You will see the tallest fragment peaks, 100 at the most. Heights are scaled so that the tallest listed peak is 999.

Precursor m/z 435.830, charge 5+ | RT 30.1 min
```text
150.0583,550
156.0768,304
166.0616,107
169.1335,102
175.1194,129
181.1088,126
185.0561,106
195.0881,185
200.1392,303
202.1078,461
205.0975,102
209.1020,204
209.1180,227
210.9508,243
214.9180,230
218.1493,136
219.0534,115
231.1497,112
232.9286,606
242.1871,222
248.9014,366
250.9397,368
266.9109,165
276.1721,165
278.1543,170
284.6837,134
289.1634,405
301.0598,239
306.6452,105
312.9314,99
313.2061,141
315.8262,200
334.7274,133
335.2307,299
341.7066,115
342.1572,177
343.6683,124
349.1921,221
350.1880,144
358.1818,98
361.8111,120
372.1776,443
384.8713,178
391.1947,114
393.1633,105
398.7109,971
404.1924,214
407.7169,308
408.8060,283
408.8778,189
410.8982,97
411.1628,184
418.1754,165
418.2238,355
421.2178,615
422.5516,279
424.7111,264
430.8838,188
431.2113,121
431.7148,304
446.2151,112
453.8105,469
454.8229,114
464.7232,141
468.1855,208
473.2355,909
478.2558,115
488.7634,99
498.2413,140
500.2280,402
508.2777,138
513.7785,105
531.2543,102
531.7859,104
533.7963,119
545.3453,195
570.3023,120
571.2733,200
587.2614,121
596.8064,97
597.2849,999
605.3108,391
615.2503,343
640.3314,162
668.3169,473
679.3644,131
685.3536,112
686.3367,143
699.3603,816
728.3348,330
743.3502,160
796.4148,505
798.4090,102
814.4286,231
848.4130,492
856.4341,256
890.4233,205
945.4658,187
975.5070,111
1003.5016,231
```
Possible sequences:
1) FKDSAHGFLKVPPRMDAKM: almost certain
PTMs: none | Theoretical neutral mass: 2174.1129 Da | Bond coverage: 11 of 18 | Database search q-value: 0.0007 | Protein's organism: Homo sapiens
Peak identities:
597.2849 int(PPRMD)
473.2355 y(8)^2
699.3603 int(PRMDAK)
150.0583 y(1)
848.4130 y(7)
668.3169 b(6)-H2O
372.1776 b(7)^2
500.2280 int(PRMD)
424.7111 y(7)^2
1003.5016 b(9)
349.1921 y(3)
890.4233 b(8)
315.8262 y(8)^3
945.4658 y(8)
411.1628 int(DSAH)
342.1572 int(HGF)
278.1543 y(2)
276.1721 b(2)
743.3502 b(7)
686.3367 b(6)
464.7232 y(8)-NH3^2
343.6683 b(6)^2
391.1947 b(3)
446.2151 y(4)-H2O
975.5070 a(9)
531.2543 b(5)-H2O
410.8982 b(11)^3

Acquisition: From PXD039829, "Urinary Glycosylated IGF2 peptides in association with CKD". Sample: Homo sapiens. Sample details: material: urine; method: CE-MS/MS, Orbitrap Velos, positive mode, HCD. Digestion enzyme: none used.